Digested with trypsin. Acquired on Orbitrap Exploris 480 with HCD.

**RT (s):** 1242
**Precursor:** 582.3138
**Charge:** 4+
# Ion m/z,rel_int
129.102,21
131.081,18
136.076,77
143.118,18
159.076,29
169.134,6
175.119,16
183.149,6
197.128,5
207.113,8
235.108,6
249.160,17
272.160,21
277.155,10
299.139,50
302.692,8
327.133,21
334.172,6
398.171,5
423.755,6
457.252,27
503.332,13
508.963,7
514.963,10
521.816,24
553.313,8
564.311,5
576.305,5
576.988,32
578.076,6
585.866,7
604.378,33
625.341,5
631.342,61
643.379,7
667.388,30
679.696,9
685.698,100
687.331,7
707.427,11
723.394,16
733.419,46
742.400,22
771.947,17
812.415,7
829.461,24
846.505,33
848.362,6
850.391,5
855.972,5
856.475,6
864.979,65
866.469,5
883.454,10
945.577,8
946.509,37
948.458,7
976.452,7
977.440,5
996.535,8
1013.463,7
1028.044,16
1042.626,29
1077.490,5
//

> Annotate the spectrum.
175.119 = y1 +R, 503.332 = y4 +SLK, 604.378 = y5 +T, 302.692 = y5++, 733.419 = y6 +E, 846.505 = y7 +I, 423.755 = y7++, 945.577 = y8 +V, 1042.626 = y9 +P, 521.816 = y9++, 585.866 = y10++ +K, 643.379 = y11++ +D, 707.427 = y12++ +K, 771.947 = y13++ +E, 514.963 = y13+++, 829.461 = y14++ +D, 553.313 = y14+++, 864.979 = y15++ +A, 576.988 = y15+++, 946.509 = y16++ +Y, 631.342 = y16+++, 1028.044 = y17++ +Y, 685.698 = y17+++, 723.394 = y18+++ +I, 742.400 = y19+++ +G, 159.076 = b2 +TG, 272.160 = b3 +I, 855.972 = y15-H2O++, 856.475 = y15-NH3++, 131.081 = a2, 169.134 = int PV-CO, 197.128 = int PV, 207.113 = int YA-CO, 235.108 = int YA, 249.160 = int IY-CO, 277.155 = int IY, 299.139 = int YY-CO, 327.133 = int YY, 398.171 = int YYA, 136.076 = immonium Y

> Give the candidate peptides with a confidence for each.
TGIYYADEKDKPVIETSLKR 99%

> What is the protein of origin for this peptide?
Multifunctional fusion protein (msrB, B2UQK3), residues 143 to 162.

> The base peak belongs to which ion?
m/z 685.698 is identified as y17+++, representing the last 17 residues (YYADEKDKPVIETSLKR), charge 3+.

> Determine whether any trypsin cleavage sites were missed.
It contains 2, located after K9 and K19.